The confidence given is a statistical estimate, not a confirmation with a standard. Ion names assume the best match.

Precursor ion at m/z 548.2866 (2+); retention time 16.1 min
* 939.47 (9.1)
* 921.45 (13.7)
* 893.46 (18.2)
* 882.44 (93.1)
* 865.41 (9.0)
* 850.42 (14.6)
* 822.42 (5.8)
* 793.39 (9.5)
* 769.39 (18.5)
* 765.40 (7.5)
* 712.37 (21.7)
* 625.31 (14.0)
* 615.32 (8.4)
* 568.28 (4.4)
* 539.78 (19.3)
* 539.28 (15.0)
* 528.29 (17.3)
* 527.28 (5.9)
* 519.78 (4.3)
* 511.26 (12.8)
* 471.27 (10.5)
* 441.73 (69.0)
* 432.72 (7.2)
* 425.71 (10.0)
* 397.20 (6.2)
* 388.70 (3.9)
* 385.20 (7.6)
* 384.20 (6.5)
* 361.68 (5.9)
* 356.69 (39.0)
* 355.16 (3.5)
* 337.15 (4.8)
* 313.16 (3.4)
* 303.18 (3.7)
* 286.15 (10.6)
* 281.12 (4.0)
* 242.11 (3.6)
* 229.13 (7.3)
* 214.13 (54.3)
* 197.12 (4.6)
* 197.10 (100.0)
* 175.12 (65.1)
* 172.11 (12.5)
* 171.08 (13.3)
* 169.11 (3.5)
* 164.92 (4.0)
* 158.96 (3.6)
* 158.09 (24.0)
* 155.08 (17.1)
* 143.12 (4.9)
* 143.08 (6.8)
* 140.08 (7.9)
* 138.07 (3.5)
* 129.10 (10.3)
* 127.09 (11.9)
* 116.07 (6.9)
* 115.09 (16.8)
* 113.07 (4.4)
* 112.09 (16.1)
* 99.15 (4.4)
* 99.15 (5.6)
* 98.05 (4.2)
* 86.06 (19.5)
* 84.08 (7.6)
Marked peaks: 175.12 (y1) | 303.18 (y3) | 471.27 (y5) | 528.29 (y6) | 615.32 (y7) | 712.37 (y8) | 356.69 (y8^2+) | 769.39 (y9) | 385.20 (y9^2+) | 882.44 (y10) | 441.73 (y10^2+) | 519.78 (y11^2+) | 214.13 (b2) | 384.20 (b4) | 568.28 (b6) | 625.31 (b7) | 313.16 (b7^2+) | 361.68 (b8^2+) | 793.39 (b9) | 397.20 (b9^2+) | 850.42 (b10) | 425.71 (b10^2+) | 921.45 (b11) | 158.09 (y1-NH3) | 229.13 (y2-NH3) | 286.15 (y3-NH3) | 511.26 (y6-NH3) | 865.41 (y10-NH3) | 432.72 (y10-H2O^2+) | 197.10 (b2-NH3) | 765.40 (a9) | 893.46 (a11) | 539.28 (parent-H2O^2+) | 539.78 (parent-NH3^2+) | 127.09 (GP-CO internal) | 143.08 (P[Oxidation]G-CO internal) | 155.08 (GP internal) | 171.08 (P[Oxidation]G internal) | 242.11 (GPS internal) | 355.16 (P[Oxidation]GPS internal) | 112.09 (Imm-R-NH3)
Top candidate: GRP[Oxidation]GPSGPAGAR
Estimated probability: 0.90
PTMs: oxidation on P3
Chemical formula: C44H74N18O15
Calculated mass: 1094.5581 Da
Explained intensity: 84%
Bonds covered: 11 of 11
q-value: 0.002
Stretches of unproven order: none

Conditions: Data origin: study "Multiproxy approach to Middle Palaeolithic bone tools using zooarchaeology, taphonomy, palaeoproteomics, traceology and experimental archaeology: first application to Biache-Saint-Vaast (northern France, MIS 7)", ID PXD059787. The peptides come from proteins digested with trypsin. Acquired with HCD fragmentation.